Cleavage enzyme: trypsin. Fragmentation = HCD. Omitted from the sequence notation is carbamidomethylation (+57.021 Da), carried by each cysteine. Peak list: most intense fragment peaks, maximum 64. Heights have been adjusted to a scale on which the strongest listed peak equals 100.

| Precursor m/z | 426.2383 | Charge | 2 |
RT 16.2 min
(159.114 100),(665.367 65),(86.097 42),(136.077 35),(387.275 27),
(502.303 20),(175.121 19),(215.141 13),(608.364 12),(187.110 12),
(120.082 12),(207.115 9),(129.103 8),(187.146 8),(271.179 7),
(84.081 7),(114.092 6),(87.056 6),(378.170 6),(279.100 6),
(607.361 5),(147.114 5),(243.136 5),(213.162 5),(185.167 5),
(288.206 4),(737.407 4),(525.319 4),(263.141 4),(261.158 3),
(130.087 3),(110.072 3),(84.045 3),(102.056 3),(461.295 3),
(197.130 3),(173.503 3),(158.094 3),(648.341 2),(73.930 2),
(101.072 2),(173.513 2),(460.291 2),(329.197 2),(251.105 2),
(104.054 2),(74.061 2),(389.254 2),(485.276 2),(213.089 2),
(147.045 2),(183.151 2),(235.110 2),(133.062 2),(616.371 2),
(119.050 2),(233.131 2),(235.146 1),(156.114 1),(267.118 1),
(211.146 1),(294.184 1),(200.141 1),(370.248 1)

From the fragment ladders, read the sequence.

The 2+ precursor ion, m/z 426.2383, has neutral mass 850.462 Da.

With water plus a proton (19.018) as the starting point, the y ladder from the C-terminus reads:
y1 175.121: +156.103 = R
y2 288.206: +113.085 = L/I
y3 387.275: +99.069 = V
y4 502.303: +115.028 = D
y5 665.367: +163.064 = Y
Spacing between the final y ion and MH+: 186.10 = a gap consistent with S + V

From these steps alone: [186.10 Da]YDVLR. L = Leu or Ile.

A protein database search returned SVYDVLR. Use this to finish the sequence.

186.10: SV, 186.100 by calculation
Its calculated mass is 850.455 Da, and the precursor gives 850.462.

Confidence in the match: very high, 99%
Interpreted peaks:
- 86.097: imm L/I
- 136.077: imm Y
- 158.094: y1-NH3
- 159.114: a2
- 175.121: y1
- 185.167: int. VL-CO
- 187.110: b2
- 213.162: int. VL
- 235.146: int. VY-CO
- 251.105: int. YD-CO
- 263.141: int. VY
- 271.179: y2-NH3
- 279.100: int. YD
- 288.206: y2
- 370.248: y3-NH3
- 378.170: int. VYD
- 387.275: y3
- 485.276: y4-NH3
- 502.303: y4
- 648.341: y5-NH3
- 665.367: y5